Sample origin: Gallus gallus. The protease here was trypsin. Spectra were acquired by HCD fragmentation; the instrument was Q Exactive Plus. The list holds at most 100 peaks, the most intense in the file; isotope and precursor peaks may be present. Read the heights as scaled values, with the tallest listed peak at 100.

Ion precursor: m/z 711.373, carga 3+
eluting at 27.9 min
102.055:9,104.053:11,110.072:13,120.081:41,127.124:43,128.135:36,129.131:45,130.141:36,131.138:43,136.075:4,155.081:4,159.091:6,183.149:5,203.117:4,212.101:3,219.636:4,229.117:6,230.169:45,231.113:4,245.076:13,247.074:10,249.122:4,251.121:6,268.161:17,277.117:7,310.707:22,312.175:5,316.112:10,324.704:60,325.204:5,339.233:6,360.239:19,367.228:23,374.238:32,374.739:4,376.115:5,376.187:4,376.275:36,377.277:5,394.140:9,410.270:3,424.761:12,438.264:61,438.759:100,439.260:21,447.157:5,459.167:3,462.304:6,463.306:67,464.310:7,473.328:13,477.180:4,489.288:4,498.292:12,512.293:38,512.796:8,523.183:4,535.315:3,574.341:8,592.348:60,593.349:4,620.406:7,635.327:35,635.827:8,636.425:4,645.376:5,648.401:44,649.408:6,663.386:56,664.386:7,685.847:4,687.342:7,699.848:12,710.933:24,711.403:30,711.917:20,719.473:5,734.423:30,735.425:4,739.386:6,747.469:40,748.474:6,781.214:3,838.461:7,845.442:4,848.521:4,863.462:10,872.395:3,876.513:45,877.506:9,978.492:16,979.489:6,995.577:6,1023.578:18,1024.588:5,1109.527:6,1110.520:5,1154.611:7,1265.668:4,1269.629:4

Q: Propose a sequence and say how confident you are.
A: (+229.16)-HAPLVEFMDEAAESK(+229.16)
Estimated confidence: 99%
Other candidates: -

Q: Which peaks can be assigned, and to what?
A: 376.275: y(1) +K(+229.16), 463.306: y(2) +S, 592.348: y(3) +E, 663.386: y(4) +A, 734.423: y(5) +A, 863.462: y(6) +E, 978.492: y(7) +D, 1109.527: y(8) +M, 367.228: b(1) +(+229.16)-H, 438.264: b(2) +A, 219.636: b(2)^2, 535.315: b(3) +P, 268.161: b(3)^2, 648.401: b(4) +L, 324.704: b(4)^2, 747.469: b(5) +V, 374.238: b(5)^2, 876.513: b(6) +E, 438.759: b(6)^2, 1023.578: b(7) +F, 512.293: b(7)^2, 1154.611: b(8) +M, 635.327: b(9)^2 +D, 699.848: b(10)^2 +E, 574.341: y(3)-H2O, 645.376: y(4)-H2O, 339.233: a(1), 410.270: a(2), 620.406: a(4), 719.473: a(5), 848.521: a(6), 229.117: VE internal, 245.076: DE internal, 247.074: MD internal, 249.122: EF-CO internal, 277.117: EF internal, 316.112: DEA internal, 376.115: MDE internal, 376.187: VEF internal, 394.140: FMD internal, 523.183: EFMD internal, 102.055: imm. E, 104.053: imm. M, 110.072: imm. H, 120.081: imm. F, 230.169: tag ion, 127.124: reporter, 128.135: reporter, 129.131: reporter, 130.141: reporter, 131.138: reporter, 325.204: b(4)^2 iso1, 374.739: b(5)^2 iso1, 377.277: y(1) iso1, 439.260: b(6)^2 iso1, 464.310: y(2) iso1, 512.796: b(7)^2 iso1, 593.349: y(3) iso1, 635.827: b(9)^2 iso1, 649.408: b(4) iso1, 664.386: y(4) iso1, 735.425: y(5) iso1, 748.474: b(5) iso1, 979.489: y(7) iso1, 1024.588: b(7) iso1

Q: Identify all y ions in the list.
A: y1, y2, y3, y4, y5, y6, y7 and y8.

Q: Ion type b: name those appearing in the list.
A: b1, b2, b3, b4, b5, b6, b7, b8, b9 and b10.

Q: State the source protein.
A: Methylcrotonoyl-CoA carboxylase subunit alpha, mitochondrial (RCJMB04_13e11, Q5ZK45), residues 699 to 713; it is shared, with other genes numbering 1.